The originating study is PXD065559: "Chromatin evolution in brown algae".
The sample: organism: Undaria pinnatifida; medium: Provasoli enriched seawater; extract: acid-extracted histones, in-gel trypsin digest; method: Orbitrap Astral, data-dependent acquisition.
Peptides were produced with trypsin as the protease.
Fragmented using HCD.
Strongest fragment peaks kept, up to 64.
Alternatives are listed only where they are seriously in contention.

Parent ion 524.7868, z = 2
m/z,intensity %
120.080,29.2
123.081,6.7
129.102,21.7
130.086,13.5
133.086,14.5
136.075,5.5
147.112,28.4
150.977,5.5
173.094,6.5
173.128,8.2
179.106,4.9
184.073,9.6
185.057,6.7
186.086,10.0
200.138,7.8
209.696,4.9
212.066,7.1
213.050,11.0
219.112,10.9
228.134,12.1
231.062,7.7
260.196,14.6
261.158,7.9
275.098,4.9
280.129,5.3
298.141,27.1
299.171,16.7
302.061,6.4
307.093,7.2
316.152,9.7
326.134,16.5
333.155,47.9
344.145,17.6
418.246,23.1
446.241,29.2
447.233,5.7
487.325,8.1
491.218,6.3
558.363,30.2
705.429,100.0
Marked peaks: y1 +K = 147.112 | y2 +I = 260.196 | y4 +NL = 487.325 | y5 +A = 558.363 | y6 +F = 705.429 | b2 +(fo)-DS = 231.062 | b3 +I = 344.145 | b4 +F = 491.218 | y1-H2O = 129.102 | y1-NH3 = 130.086 | b2-H2O = 213.050 | b3-H2O = 326.134 | a3 = 316.152 | int AN = 186.086 | int NL-CO = 200.138 | int FA = 219.112 | int NL = 228.134 | int IF = 261.158 | int ANL = 299.171 | int FAN = 333.155 | int IFAN = 446.241 | imm. F = 120.080
Hits:
1. (fo)-DSIFANLIK (moderate)
2. DS(fo)IFANLIK (very weak)
Same sequence; the site is what is uncertain.
Protein: 50S ribosomal protein L5, chloroplastic (rpl5, A0A6B7IIF4); Protein positions: 18-26